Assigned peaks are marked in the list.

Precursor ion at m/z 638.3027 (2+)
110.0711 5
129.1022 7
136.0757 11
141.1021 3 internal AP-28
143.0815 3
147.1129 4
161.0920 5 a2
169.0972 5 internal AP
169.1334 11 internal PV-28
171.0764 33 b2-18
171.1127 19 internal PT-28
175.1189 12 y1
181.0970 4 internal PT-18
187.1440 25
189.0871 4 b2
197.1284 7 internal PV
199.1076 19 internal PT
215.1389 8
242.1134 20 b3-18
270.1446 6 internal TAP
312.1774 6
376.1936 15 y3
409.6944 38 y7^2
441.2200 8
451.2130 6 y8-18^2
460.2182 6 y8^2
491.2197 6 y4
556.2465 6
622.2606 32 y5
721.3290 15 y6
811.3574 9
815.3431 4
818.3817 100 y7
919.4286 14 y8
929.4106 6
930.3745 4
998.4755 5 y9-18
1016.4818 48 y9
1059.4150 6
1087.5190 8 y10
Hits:
  STAPTPVMDNSR, near certain
Elemental formula: C51H86N16O20S
Theoretical neutral mass: 1274.5925 Da
Mass error: -1.3 ppm
Explained intensity: 80%
Stretches of unproven order: S1-T2, N10-S11

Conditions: Source organism: Homo sapiens. Experimental condition: clinical group: histologically normal; time: adult; material: heart; extract: SDS-PAGE gel protein fractionation; method: gel fractionation, LTQ Orbitrap Elite; fraction: 14. The peptide ions were fragmented by HCD.